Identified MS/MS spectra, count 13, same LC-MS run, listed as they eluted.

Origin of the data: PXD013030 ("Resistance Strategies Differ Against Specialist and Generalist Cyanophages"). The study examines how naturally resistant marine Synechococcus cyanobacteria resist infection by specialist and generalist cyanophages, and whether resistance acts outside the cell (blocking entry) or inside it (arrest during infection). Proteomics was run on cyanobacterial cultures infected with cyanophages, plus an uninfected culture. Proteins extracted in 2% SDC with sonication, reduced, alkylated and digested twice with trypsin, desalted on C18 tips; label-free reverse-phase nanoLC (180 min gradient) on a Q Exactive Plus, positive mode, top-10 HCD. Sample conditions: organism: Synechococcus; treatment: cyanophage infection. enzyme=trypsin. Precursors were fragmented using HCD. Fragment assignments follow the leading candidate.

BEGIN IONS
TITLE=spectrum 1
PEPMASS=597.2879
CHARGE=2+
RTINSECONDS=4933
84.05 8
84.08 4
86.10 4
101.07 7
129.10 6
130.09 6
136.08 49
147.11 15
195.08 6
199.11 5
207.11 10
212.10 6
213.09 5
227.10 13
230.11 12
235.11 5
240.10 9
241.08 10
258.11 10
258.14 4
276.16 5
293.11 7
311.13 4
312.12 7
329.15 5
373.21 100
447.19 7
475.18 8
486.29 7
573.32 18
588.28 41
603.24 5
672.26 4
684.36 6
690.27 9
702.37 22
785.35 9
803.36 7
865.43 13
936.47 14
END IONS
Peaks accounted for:
  147.11 y1 +K
  276.16 y2 +E
  373.21 y3 +P
  486.29 y4 +I
  573.32 y5 +S
  702.37 y6 +E
  865.43 y7 +Y
  936.47 y8 +A
  258.11 b2 +QE
  329.15 b3 +A
  129.10 y1-H2O
  130.09 y1-NH3
  258.14 y2-H2O
  684.36 y6-H2O
  240.10 b2-H2O
  241.08 b2-NH3
  311.13 b3-H2O
  312.12 b3-NH3
  475.18 b4-NH3
  603.24 b5-H2O
  690.27 b6-H2O
  803.36 b7-H2O
  101.07 a1
  230.11 a2
  588.28 parent-H2O^2
  199.11 int(PE-CO)
  207.11 int(AY-CO)
  227.10 int(PE)
  235.11 int(AY)
  293.11 int(YE)
  84.05 immonium E-H2O
  84.08 immonium K-NH3
  86.10 immonium L/I
  136.08 immonium Y
Suggested sequence: QEAYESIPEK (prob. 99%)
Modifications: none | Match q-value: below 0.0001 | Stretches of unproven order: Q1-E2

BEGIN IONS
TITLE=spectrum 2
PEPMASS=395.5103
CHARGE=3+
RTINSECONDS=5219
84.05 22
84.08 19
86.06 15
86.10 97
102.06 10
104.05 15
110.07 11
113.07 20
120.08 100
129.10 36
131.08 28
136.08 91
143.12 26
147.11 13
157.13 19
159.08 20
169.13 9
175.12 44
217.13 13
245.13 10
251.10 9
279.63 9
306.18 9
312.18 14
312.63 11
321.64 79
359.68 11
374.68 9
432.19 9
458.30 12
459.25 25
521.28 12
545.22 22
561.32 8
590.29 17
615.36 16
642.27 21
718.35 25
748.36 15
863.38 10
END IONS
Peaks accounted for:
  175.12 y1 +R
  312.18 y2 +H
  459.25 y3 +F
  590.29 y4 +M
  748.36 y6 +GT
  374.68 y6^2
  863.38 y7 +D
  432.19 y7^2
  159.08 b2 +GT
  131.08 a2
  104.05 immonium M
  110.07 immonium H
  120.08 immonium F
  136.08 immonium Y
Suggested sequence: GTYDGTMFHR (prob. 99%)
Modifications: none | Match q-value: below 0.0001 | Stretches of unproven order: G1-T2, G5-T6

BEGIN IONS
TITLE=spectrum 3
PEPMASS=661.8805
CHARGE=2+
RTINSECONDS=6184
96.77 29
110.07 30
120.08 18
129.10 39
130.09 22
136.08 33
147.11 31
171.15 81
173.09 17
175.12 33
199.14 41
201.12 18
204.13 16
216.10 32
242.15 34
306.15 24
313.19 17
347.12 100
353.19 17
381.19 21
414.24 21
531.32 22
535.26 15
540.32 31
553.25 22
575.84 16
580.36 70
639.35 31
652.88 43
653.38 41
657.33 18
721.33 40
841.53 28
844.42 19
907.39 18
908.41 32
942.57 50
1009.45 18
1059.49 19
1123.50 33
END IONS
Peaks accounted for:
  175.12 y1 +R
  841.53 y7
  942.57 y8 +T
  540.32 y9^2 +H
  575.84 y10^2 +A
  173.09 b2 +TA
  381.19 b4 +AH
  531.32 y9-H2O^2
  535.26 b6-H2O
  353.19 a4
  652.88 parent-H2O^2
  653.38 parent-NH3^2
  313.19 int(AQL)
  414.24 int(TAQL)
  110.07 immonium H
Suggested sequence: TAAHTAQLLLQR (prob. 90%)
Modifications: none | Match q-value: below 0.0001 | Stretches of unproven order: T1-A2, A6-Q11

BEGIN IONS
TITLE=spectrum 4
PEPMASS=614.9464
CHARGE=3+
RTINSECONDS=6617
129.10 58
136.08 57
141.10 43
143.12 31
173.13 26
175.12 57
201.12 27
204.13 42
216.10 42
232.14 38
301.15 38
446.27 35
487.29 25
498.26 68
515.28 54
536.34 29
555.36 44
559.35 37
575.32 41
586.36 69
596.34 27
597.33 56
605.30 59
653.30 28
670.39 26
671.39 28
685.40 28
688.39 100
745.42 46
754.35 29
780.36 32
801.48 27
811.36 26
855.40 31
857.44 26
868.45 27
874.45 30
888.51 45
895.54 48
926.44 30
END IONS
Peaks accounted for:
  175.12 y1 +R
  653.30 y4 +WYE
  754.35 y5 +T
  855.40 y6 +T
  926.44 y7 +A
  216.10 b2 +SQ
  136.08 immonium Y
Suggested sequence: SQAEQASSQATTWYER (prob. 90%)
Modifications: none | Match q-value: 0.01 | Stretches of unproven order: S1-Q2, A3-Q9, W13-E15

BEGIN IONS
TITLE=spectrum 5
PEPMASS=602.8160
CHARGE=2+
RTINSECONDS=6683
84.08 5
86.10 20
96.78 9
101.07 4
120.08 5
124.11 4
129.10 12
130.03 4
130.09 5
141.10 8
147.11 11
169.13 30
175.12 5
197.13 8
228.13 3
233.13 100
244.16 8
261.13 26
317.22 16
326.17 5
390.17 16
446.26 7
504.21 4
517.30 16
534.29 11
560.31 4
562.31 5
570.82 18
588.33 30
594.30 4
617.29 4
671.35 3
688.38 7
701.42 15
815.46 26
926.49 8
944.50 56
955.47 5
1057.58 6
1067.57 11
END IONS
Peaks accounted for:
  147.11 y1 +K
  317.22 y3 +GL
  446.26 y4 +E
  517.30 y5 +A
  588.33 y6 +A
  701.42 y7 +L
  815.46 y8 +N
  944.50 y9 +E
  1057.58 y10 +I
  261.13 b2 +M(ox)I
  390.17 b3 +E
  504.21 b4 +N
  617.29 b5 +L
  129.10 y1-H2O
  130.09 y1-NH3
  926.49 y9-H2O
  197.13 b2-CH4SO
  326.17 b3-CH4SO
  233.13 a2
  570.82 parent-CH4SO^2
  594.30 parent-NH3^2
  228.13 int(NL)
  84.08 immonium K-NH3
  86.10 immonium L/I
Suggested sequence: M(ox)IENLAAEGLK (prob. 99%)
Modifications: oxidation on M1 | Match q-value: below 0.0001 | Stretches of unproven order: G9-L10

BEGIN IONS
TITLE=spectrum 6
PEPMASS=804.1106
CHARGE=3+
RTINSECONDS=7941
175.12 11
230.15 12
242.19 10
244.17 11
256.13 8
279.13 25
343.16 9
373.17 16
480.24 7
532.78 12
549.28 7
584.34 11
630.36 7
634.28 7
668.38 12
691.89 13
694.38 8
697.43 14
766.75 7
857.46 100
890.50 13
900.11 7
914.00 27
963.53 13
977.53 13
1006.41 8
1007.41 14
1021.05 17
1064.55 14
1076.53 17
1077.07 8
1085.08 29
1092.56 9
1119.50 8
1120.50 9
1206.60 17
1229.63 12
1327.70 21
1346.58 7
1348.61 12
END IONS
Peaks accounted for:
  175.12 y1 +R
  857.46 y16^2
  914.00 y17^2 +I
  1021.05 y19^2 +DV
  1085.08 y20^2 +Q
  242.19 b2 +LK
  584.34 b5 +QDV
  697.43 b6 +I
  343.16 int(QDV)
Suggested sequence: LKQDVIPGQPTQLSFTATRPGR (prob. 90%)
Modifications: none | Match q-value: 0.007 | Stretches of unproven order: L1-K2, D4-V5, P7-G21

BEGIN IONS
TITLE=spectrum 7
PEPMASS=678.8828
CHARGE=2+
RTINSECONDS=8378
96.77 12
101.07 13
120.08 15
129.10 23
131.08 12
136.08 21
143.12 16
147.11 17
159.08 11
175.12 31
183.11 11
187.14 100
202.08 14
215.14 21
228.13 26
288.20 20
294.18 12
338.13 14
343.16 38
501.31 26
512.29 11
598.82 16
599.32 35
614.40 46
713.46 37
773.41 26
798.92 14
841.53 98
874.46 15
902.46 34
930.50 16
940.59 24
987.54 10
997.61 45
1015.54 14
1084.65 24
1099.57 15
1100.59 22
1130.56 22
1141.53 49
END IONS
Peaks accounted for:
  175.12 y1 +R
  288.20 y2 +I
  501.31 y4 +NV
  614.40 y5 +L
  713.46 y6 +V
  841.53 y7 +Q
  940.59 y8 +V
  997.61 y9 +G
  1084.65 y10 +S
  159.08 b2 +AS
  131.08 a2
  101.07 immonium Q
Suggested sequence: ASNSGVQVLNVIR (prob. 99%)
Modifications: none | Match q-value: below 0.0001 | Stretches of unproven order: A1-S2, N10-V11
Likely co-fragmented peptide: LNDLEDALQQAK, charge 2, m/z 679.35; its peaks: y1 147.11, b2 228.13, b3 343.16, y7 773.41, y8 902.46, y9 1015.54, y10 1130.56

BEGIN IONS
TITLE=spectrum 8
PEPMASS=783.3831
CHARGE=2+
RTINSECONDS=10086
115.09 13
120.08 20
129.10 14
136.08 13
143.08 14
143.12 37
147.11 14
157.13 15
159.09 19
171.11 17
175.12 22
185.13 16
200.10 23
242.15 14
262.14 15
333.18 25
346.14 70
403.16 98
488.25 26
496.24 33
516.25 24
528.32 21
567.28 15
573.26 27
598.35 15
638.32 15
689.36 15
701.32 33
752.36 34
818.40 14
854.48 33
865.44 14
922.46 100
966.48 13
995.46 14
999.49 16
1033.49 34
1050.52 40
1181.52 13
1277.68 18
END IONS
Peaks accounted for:
  147.11 y1 +K
  262.14 y2 +D
  333.18 y3 +A
  496.24 y4 +Y
  567.28 y5 +A
  638.32 y6 +A
  752.36 y7 +N
  865.44 y8 +L
  922.46 y9 +G
  1050.52 y10 +Q
  346.14 b3 +(pyro)-QYA
  403.16 b4 +G
  516.25 b5 +L
  701.32 b7 +QG
  999.49 b10 +LNA
  129.10 y1-H2O
  1033.49 y10-NH3
  488.25 a5
  115.09 int(AA-CO)
  143.08 int(AA)
  143.12 int(GL-CO)
  171.11 int(GL)
  242.15 int(LQ)
  136.08 immonium Y
Suggested sequence: (pyro)-QYAGLQGLNAAYADK (prob. 99%)
Modifications: cyclisation to pyroglutamate on the N-terminus | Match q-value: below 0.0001 | Stretches of unproven order: Q1-A3

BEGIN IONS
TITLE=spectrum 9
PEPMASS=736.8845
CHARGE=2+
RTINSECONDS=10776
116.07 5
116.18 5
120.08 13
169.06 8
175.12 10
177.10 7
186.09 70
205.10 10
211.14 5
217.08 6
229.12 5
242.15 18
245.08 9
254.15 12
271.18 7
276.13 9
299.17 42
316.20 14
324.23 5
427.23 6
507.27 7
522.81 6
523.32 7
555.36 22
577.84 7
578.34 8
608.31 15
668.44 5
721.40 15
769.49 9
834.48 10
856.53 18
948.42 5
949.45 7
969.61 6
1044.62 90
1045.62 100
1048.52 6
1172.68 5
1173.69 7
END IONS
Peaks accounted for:
  175.12 y1 +R
  555.36 y5
  668.44 y6 +L
  769.49 y7 +T
  856.53 y8 +S
  969.61 y9 +L
  245.08 b2 +DE
  271.18 y2-NH3
  217.08 a2
Suggested sequence: DESGDLSTLPGLLR (prob. 90%)
Modifications: none | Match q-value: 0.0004 | Stretches of unproven order: D1-E2, S3-D5, P10-L13
Likely co-fragmented peptide: ANLQPLLITGFQR, charge 2, m/z 735.93; its peaks: b2 186.09, b3 299.17, b4 427.23, y4 507.27, y5 608.31, y6 721.40, y7 834.48, y9 1044.62, y10 1172.68

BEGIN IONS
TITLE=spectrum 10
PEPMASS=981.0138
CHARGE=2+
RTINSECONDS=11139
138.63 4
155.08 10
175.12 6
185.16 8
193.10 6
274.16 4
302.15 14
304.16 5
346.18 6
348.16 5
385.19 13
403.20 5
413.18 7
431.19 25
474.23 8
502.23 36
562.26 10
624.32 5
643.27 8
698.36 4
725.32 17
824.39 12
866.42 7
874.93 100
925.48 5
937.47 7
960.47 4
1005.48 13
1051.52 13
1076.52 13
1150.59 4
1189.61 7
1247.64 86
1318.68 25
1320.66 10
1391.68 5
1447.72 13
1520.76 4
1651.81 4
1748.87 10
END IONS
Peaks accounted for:
  175.12 y1 +R
  346.18 y3 +GN
  562.26 y5 +SE
  725.32 y6 +Y
  824.39 y7 +V
  937.47 y8 +L
  1051.52 y9 +N
  1150.59 y10 +V
  1247.64 y11 +P
  624.32 y11^2
  1318.68 y12 +A
  1447.72 y13 +E
  1651.81 y15 +GF
  1748.87 y16 +P
  874.93 y16^2
  866.42 y16-NH3^2
  185.16 a2
  155.08 int(PG)
  302.15 int(PGF)
  348.16 int(FEA)
  431.19 int(PGFE)
  502.23 int(PGFEA)
Suggested sequence: LVPGFEAPVNLVYSEGNR (prob. 99%)
Modifications: none | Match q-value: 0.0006 | Stretches of unproven order: L1-V2, G4-F5, S14-E15, G16-N17

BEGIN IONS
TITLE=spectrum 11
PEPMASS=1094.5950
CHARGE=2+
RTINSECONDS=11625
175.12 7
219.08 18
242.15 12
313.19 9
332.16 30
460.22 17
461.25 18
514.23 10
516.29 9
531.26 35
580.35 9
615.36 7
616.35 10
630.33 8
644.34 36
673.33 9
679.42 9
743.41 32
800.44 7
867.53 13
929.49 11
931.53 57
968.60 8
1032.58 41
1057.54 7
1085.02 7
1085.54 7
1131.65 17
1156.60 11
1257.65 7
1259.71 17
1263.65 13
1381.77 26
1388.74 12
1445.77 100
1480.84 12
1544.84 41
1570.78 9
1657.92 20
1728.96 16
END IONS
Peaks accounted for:
  931.53 y8
  1032.58 y9 +T
  1131.65 y10 +V
  1259.71 y11 +Q
  1388.74 y12 +E
  1445.77 y13 +G
  1544.84 y14 +V
  1657.92 y15 +L
  1728.96 y16 +A
  219.08 b2 +M(ox)A
  332.16 b3 +L
  460.22 b4 +Q
  531.26 b5 +A
  644.34 b6 +L
  743.41 b7 +V
  800.44 b8 +G
  1057.54 b10 +EQ
  1156.60 b11 +V
  1257.65 b12 +T
  867.53 y8-CH4SO
  1381.77 y13-CH4SO
  1480.84 y14-CH4SO
  514.23 b5-NH3
  580.35 b6-CH4SO
  679.42 b7-CH4SO
  616.35 a6
  242.15 int(LQ)
  313.19 int(ALQ)
Suggested sequence: M(ox)ALQALVGEQVTPSM(ox)LNLLK (prob. 99%)
Modifications: oxidation on M1 and oxidation on M15 | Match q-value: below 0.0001 | Stretches of unproven order: M1-A2, P13-K20

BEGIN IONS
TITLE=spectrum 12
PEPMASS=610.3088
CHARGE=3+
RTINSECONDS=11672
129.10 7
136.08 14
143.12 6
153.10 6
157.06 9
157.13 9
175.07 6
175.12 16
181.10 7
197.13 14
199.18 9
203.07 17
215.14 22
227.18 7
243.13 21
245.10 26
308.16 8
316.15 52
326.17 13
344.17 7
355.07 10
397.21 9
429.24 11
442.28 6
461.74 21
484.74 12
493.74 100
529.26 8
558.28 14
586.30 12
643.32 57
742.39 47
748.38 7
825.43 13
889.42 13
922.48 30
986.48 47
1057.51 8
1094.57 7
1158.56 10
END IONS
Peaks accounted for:
  175.12 y1 +R
  586.30 y4 +TFY
  643.32 y5 +G
  742.39 y6 +V
  889.42 y7 +M(ox)
  986.48 y8 +P
  493.74 y8^2
  1057.51 y9 +A
  529.26 y9^2
  1158.56 y10 +T
  203.07 b2 +SD
  316.15 b3 +L
  429.24 b4 +L
  558.28 b5 +E
  922.48 y8-CH4SO
  461.74 y8-CH4SO^2
  484.74 y8-H2O^2
  1094.57 y10-CH4SO
  748.38 y13-H2O^2
  825.43 b8-H2O
  175.07 a2
  197.13 int(IT-H2O)
  199.18 int(LL-CO)
  215.14 int(IT)
  227.18 int(LL)
  243.13 int(LE)
  245.10 int(PM(ox))
  344.17 int(PM(ox)V)
  136.08 immonium Y
Suggested sequence: SDLLEITAPM(ox)VGTFYR (prob. 99%)
Modifications: oxidation on M10 | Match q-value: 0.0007 | Stretches of unproven order: S1-D2, T13-Y15

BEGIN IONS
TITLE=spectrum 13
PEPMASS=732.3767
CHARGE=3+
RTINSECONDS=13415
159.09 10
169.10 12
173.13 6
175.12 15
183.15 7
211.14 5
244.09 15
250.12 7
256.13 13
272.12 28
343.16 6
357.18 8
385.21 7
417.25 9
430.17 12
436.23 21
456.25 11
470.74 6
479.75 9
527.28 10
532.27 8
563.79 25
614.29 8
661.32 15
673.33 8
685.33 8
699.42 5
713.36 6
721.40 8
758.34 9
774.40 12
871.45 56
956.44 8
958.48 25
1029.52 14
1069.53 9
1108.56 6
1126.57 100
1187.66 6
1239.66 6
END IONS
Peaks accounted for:
  175.12 y1 +R
  417.25 y3 +LE
  532.27 y4 +D
  661.32 y5 +E
  774.40 y6 +L
  871.45 y7 +P
  436.23 y7^2
  958.48 y8 +S
  479.75 y8^2
  1029.52 y9 +A
  1126.57 y10 +P
  563.79 y10^2
  1239.66 y11 +L
  272.12 b3 +GDV
  385.21 b4 +L
  456.25 b5 +A
  713.36 b7 +AW
  956.44 b9 +DQ
  1069.53 b10 +L
  470.74 y8-H2O^2
  1108.56 y10-H2O
  169.10 int(PA)
  183.15 int(LP-CO)
  211.14 int(LP)
  244.09 int(DQ)
  256.13 int(PAS)
  357.18 int(DQL)
  430.17 int(WDQ)
  159.09 immonium W
Suggested sequence: GDVLAAWDQLPASPLEDLER (prob. 90%)
Modifications: none | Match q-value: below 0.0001 | Stretches of unproven order: G1-V3, A6-W7, D8-Q9, L18-E19